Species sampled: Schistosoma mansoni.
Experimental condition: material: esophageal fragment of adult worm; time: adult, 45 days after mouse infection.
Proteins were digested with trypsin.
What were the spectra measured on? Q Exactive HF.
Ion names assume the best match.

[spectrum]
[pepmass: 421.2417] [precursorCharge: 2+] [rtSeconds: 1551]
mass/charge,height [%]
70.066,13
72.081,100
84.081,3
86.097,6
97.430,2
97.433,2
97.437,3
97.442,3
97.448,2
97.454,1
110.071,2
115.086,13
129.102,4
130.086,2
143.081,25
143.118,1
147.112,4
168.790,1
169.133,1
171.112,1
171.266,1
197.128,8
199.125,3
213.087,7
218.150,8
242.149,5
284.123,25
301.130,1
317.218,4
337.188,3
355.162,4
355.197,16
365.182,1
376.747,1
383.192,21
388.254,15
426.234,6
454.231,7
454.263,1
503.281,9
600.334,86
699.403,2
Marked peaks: 147.112: y1 +K; 218.150: y2 +A; 317.218: y3 +V; 388.254: y4 +A; 503.281: y5 +D; 600.334: y6 +P; 699.403: y7 +V; 143.081: b2 +AA; 242.149: b3 +V; 454.231: b5 +PD; 129.102: y1-H2O; 130.086: y1-NH3; 115.086: a2; 426.234: a5; 143.118: AV-CO internal; 169.133: VP-CO internal; 171.112: AV internal; 197.128: VP internal; 213.087: PD internal; 284.123: PDA internal; 383.192: AVPD internal; 70.066: imm P; 72.081: imm V; 84.081: imm K-NH3
Matches: {"AAVPDAVAK": "near certain, 99%"}
Modifications: none
Formula: C37H64N10O12
Monoisotopic mass: 840.4705 Da
Precursor mass error: -2.0 ppm
Precursor neutral mass: 840.469 Da
Residues whose order the peaks leave open: none